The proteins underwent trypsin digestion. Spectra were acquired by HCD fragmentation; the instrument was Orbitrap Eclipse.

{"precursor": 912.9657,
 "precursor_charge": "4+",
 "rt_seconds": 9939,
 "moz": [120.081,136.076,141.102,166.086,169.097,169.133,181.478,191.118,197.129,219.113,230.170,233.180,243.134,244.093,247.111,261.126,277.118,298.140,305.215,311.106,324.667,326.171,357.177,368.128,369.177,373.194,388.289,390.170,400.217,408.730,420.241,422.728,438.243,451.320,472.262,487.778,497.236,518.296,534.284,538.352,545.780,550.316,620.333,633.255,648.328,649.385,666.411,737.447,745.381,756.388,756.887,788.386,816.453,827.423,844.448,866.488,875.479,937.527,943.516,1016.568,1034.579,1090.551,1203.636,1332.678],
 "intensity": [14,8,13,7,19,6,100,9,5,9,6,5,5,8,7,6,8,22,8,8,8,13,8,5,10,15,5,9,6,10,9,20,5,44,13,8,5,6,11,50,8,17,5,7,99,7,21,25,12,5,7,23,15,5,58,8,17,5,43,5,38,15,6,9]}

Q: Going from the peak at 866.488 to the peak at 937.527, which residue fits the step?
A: Peak-to-peak difference 71.039; matches alanine (A), residue mass 71.037.

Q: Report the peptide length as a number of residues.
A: 27 residues.

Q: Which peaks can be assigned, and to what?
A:
ion	m/z
F immonium	120.081
Y immonium	136.076
internal-PA-CO	141.102
internal-PA	169.097
internal-PV-CO	169.133
internal-AF-CO	191.118
internal-PV	197.129
internal-AF	219.113
internal-LE	243.134
internal-EN	244.093
internal-VM[Oxidation]	247.111
internal-M[Oxidation]L	261.126
internal-FE	277.118
internal-PAE	298.140
cleaved tag	305.215
internal-M[Oxidation]Y	311.106
internal-LEN	357.177
internal-M[Oxidation]YG	368.128
internal-PAEA	369.177
internal-M[Oxidation]LE	390.170
b1+	420.241
y1+	451.320
internal-PAEAQ	497.236
b2+	534.284
y2+	538.352
a3+	620.333
b3+	648.328
y3-NH3+	649.385
y3+	666.411
y4+	737.447
b4+	745.381
a5+	816.453
b5-NH3+	827.423
b5+	844.448
y5+	866.488
y6+	937.527
b6+	943.516
y7-H2O+	1016.568
y7+	1034.579
b7+	1090.551
b8+	1203.636
b9+	1332.678

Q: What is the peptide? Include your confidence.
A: [TMTpro]-DNNPVVM[Oxidation]LENELM[Oxidation]YGVAFELPAEAQSK[TMTpro], probability 99%

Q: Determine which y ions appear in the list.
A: y1, y2, y3, y4, y5, y6 and y7.

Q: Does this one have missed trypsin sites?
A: The peptide contains none.